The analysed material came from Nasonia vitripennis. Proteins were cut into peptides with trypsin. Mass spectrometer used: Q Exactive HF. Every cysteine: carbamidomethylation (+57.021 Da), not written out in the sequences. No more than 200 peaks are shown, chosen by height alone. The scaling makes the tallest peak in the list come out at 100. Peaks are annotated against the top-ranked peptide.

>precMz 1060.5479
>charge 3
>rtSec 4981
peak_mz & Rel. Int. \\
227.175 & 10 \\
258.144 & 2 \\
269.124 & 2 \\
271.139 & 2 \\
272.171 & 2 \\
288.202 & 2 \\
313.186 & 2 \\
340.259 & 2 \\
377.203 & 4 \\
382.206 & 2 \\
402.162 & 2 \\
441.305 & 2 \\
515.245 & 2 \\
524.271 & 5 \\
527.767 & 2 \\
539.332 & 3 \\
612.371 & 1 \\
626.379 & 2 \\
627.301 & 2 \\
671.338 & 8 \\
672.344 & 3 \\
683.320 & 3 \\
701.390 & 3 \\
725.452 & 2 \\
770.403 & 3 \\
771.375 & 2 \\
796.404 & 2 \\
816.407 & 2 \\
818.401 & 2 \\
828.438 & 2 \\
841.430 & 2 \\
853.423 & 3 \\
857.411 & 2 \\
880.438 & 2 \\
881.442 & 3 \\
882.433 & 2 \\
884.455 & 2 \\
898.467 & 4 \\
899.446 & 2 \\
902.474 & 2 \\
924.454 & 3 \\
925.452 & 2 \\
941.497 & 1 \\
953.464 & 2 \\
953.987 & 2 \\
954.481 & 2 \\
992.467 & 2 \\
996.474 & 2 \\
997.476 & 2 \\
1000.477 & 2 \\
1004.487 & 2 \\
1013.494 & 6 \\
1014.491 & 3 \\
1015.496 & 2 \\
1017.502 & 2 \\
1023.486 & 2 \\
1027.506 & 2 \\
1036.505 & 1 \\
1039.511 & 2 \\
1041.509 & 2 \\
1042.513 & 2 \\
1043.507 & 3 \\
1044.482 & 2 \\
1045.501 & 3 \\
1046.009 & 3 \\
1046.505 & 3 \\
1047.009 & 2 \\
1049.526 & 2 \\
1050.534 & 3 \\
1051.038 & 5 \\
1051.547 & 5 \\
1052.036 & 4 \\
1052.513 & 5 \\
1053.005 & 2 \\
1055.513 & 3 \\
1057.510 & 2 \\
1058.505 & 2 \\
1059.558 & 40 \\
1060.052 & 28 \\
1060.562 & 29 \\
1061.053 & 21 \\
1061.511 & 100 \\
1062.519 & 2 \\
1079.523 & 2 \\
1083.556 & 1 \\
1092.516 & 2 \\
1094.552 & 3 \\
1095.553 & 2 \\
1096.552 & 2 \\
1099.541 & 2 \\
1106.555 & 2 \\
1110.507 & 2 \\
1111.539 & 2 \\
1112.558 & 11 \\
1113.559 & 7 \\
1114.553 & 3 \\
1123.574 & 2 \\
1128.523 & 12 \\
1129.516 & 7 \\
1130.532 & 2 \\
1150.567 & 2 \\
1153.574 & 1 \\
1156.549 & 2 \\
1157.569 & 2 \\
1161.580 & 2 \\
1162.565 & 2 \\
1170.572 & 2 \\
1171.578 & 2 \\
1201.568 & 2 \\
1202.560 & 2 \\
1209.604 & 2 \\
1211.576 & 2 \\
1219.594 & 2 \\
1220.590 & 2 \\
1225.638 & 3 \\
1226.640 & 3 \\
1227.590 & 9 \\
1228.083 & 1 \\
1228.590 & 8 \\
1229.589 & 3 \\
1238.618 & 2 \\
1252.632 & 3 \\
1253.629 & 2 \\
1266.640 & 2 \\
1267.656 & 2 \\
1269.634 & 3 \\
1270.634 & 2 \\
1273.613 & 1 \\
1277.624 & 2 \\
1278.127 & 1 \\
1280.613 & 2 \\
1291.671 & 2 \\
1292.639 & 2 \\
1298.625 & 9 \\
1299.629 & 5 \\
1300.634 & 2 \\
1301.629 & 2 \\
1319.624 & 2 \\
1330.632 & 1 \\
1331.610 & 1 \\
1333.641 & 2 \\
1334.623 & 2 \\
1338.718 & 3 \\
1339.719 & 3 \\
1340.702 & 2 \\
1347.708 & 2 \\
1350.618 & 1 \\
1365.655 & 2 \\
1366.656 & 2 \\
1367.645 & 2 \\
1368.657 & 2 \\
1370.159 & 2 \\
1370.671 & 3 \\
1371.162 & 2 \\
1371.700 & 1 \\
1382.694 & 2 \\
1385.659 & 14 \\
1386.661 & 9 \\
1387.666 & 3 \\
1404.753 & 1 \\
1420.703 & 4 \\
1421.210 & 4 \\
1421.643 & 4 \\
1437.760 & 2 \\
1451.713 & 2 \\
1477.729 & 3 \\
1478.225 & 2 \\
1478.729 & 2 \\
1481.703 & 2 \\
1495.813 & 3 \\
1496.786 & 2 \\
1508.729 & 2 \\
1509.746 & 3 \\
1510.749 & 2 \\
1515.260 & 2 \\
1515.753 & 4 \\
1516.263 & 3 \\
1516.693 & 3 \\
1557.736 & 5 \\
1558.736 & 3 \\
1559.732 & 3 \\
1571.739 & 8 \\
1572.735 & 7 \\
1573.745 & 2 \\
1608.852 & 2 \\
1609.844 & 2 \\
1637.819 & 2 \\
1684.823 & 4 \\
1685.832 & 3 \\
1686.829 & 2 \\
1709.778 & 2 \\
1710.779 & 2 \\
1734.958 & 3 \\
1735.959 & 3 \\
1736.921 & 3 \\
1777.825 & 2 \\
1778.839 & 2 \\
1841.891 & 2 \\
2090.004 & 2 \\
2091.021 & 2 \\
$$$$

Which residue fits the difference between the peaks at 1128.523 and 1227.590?
The gap comes to 99.067. The residue that fits is valine (V), residue mass 99.068.

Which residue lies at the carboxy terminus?
K, lysine.

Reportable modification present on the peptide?
Negative.

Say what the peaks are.
377.203 -> y3 | 524.271 -> y4 | 671.338 -> y5 | 770.403 -> y6 | 898.467 -> y7 | 1013.494 -> y8 | 1128.523 -> y9 | 1227.590 -> y10 | 1298.625 -> y11 | 1385.659 -> y12 | 1571.739 -> y13 | 1684.823 -> y14 | 1106.555 -> y19^2 | 1277.624 -> y22^2 | 1370.159 -> y24^2 | 227.175 -> b2 | 340.259 -> b3 | 441.305 -> b4 | 725.452 -> b7 | 1495.813 -> b14 | 941.497 -> b17^2 | 258.144 -> y2-H2O | 881.442 -> y7-NH3 | 996.474 -> y8-NH3 | 1110.507 -> y9-H2O | 1280.613 -> y11-H2O | 1367.645 -> y12-H2O | 672.344 -> y5 13C | 997.476 -> y8-NH3 13C | 1014.491 -> y8 13C | 1015.496 -> y8 13C2 | 1228.590 -> y10 13C | 1229.589 -> y10 13C2 | 1278.127 -> y22^2 13C | 1299.629 -> y11 13C | 1300.634 -> y11 13C2 | 1301.629 -> y11 13C3 | 1368.657 -> y12-H2O 13C | 1370.671 -> y24^2 13C | 1371.162 -> y24^2 13C2 | 1386.661 -> y12 13C | 1387.666 -> y12 13C2 | 1572.735 -> y13 13C | 1573.745 -> y13 13C2 | 1685.832 -> y14 13C | 1686.829 -> y14 13C2

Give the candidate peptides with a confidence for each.
LIITGQVENDKQGVLWSAVDDQVFFTEK [confident]

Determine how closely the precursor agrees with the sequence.
The m/z should be 1060.5468 in theory, so the error is +1.0 ppm.